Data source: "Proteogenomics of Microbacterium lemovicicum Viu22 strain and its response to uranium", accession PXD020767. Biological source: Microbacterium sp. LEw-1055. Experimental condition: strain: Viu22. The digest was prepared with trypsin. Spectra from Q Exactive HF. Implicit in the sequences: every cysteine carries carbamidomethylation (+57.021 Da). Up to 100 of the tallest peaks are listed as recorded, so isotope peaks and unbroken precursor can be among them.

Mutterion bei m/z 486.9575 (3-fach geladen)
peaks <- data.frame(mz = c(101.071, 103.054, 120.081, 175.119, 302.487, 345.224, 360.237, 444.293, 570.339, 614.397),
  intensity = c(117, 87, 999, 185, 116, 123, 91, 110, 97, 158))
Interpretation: SRVQVFQGIVIGR - 90%
Modifications: none
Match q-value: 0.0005
Peaks accounted for: 101.071 = imm. Q, 120.081 = imm. F, 175.119 = y_1, 345.224 = y_3, 444.293 = y_4, 570.339 = b_5, 614.397 = y_6